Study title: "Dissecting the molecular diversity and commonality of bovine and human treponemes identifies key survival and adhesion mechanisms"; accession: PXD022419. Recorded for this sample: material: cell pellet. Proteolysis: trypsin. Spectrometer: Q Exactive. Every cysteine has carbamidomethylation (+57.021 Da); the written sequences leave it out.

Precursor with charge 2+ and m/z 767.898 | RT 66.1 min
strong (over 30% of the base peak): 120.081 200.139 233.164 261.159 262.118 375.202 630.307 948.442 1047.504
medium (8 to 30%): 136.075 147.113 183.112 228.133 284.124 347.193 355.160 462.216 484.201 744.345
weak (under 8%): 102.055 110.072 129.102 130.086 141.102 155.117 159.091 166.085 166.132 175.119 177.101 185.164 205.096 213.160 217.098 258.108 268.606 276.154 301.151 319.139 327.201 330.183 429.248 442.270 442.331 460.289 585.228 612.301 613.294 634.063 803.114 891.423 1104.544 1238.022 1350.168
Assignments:
- 147.113: y(1)+ +K
- 276.154: y(2)+ +E
- 347.193: y(3)+ +A
- 462.216: y(4)+ +D
- 630.307: y(6)+ +PA
- 744.345: y(7)+ +N
- 891.423: y(8)+ +F
- 948.442: y(9)+ +G
- 1047.504: y(10)+ +V
- 261.159: b(2)+ +IF
- 375.202: b(3)+ +N
- 129.102: y(1)-H2O+
- 130.086: y(1)-NH3+
- 612.301: y(6)-H2O+
- 233.164: a(2)+
- 177.101: internal-GF-CO
- 185.164: internal-IV-CO
- 200.139: internal-NI-CO
- 205.096: internal-GF
- 213.160: internal-IV
- 228.133: internal-NI
- 258.108: internal-ADA
- 262.118: internal-FN
- 284.124: internal-PAD
- 319.139: internal-GFN
- 327.201: internal-NIV
- 355.160: internal-PADA
- 484.201: internal-PADAE
- 102.055: imm(E)
- 120.081: imm(F)
Peptide call: IFNIVGFNPADAEK, probability 99%
Chemical formula: C71H107N17O21
Matched intensity: 88%
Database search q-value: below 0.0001
Protein match: Aspartate--tRNA(Asp/Asn) ligase (aspS, A0AA87TEY6)
Residues: 503-516
Observed mass: 1533.781 Da
Stretches of unproven order: I1-F2, P9-A10